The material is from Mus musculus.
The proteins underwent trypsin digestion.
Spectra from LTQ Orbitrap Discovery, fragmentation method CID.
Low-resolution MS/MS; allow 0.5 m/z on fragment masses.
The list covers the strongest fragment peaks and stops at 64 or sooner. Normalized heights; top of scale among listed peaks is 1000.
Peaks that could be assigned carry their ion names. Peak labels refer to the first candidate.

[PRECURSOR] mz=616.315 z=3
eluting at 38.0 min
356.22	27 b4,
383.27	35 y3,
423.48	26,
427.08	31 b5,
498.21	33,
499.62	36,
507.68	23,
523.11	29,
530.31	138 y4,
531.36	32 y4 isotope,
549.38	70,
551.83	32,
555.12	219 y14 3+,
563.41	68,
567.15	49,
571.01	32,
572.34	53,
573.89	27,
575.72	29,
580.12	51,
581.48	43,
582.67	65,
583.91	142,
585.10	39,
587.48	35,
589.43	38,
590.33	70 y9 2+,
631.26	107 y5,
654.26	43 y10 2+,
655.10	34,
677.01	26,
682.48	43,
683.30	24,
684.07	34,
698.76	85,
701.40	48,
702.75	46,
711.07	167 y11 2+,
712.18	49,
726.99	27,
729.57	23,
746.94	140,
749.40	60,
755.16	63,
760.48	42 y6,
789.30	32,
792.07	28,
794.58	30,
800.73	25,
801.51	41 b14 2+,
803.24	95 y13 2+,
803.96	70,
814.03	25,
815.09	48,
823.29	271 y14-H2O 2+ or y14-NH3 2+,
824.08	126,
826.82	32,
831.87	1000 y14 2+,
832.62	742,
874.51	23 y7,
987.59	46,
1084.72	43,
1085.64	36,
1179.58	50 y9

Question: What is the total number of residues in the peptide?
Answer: Residue count: 16.

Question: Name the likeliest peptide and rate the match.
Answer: AIGNALKSW[Dioxidation]NETFHAR, strong

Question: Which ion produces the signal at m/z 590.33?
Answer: The peak at m/z 590.33 belongs to y9 2+, i.e. the last 9 residues (SWNETFHAR), charge 2+.

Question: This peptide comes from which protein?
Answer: ATP synthase peripheral stalk subunit d, mitochondrial (Atp5pd, Q9DCX2), residues 26 to 41.

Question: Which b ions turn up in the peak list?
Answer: b4, b5 and b14.

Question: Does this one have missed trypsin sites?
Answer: 1 found, after K7.